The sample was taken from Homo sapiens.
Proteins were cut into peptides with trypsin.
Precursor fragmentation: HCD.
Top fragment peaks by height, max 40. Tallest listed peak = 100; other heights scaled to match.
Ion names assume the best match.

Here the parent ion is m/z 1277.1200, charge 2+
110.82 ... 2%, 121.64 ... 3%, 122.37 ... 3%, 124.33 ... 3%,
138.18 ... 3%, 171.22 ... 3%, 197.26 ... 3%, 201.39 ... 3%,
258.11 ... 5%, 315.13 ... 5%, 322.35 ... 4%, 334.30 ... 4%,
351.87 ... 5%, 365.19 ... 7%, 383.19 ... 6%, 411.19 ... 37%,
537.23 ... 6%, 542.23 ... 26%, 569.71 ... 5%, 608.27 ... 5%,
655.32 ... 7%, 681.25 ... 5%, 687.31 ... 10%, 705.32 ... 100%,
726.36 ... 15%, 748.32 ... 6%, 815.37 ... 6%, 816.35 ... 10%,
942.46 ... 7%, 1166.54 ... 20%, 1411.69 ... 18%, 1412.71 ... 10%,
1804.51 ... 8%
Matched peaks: y3 +MSK = 365.19, y5 +GD = 537.23, y6 +A = 608.27, y7 +P = 705.32, y11 = 1166.54, b2 +QE = 258.11, b3 +G = 315.13, y7-H2O = 687.31, y8-H2O = 815.37, y8-NH3 = 816.35, b4-NH3 = 411.19, b5-NH3 = 542.23, b6-NH3 = 655.32, b7-NH3 = 726.36
Sequences that fit:
- QEGLMIASSLLNEGYLQPAGDMSK selected as M+1, very likely, 85%
- other, long shot, 15%
Modifications: none
Calculated monoisotopic mass: 2551.2298 Da
Species: Homo sapiens